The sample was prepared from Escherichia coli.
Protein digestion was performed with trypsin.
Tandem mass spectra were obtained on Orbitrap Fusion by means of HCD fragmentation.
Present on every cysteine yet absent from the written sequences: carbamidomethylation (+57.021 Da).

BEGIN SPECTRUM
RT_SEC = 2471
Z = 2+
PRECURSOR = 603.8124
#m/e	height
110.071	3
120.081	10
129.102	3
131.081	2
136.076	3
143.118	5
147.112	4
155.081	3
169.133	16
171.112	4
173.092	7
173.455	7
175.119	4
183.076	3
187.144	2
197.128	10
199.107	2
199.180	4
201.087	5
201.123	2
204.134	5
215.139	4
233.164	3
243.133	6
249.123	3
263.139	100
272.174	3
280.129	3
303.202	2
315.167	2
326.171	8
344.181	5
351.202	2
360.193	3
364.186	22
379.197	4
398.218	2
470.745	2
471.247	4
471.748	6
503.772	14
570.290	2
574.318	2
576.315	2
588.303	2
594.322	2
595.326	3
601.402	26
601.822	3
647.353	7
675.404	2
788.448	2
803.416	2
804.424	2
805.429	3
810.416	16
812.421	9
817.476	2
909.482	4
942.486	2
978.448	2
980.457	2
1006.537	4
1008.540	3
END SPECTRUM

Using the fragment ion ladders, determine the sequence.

With a charge of 2+, the precursor at m/z 603.8124 amounts to 1205.610 Da as a neutral molecule.

y ions read from the C-terminal end; the starting point is water plus a proton (19.018):
y1 147.112: +128.094 = K
y2 204.134: +57.022 = G
y3 303.202: +99.068 = V
y5 576.315: +273.113 = a gap that may be C(+57.02) + L/I, or S + W (this step gives no order)
y6 647.353: +71.038 = A
y7 810.416: +163.063 = Y
y8 909.482: +99.066 = V
y9 1006.537: +97.055 = P
Gap from the last y ion to MH+: 200.08 = a gap that may be A + E (this step gives no order)

From these steps alone: [gap 200.08]PVYA[gap 273.113]VGK.

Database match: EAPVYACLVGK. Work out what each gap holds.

EA weighs 200.080, for the gap of 200.08.
C(+57.02)L weighs 273.115, for the gap of 273.113.
Calculated mass 1205.611 Da; observed 1205.610 Da.

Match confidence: confident
Annotated peaks: 129.102 [y1-18] | 136.076 [Imm-Y] | 147.112 [y1] | 173.092 [a2] | 183.076 [b2-18] | 201.087 [b2] | 204.134 [y2] | 280.129 [b3-18] | 303.202 [y3] | 360.193 [PVY internal] | 379.197 [b4-18] | 503.772 [y9(2+)] | 576.315 [y5] | 647.353 [y6] | 810.416 [y7] | 909.482 [y8] | 1006.537 [y9]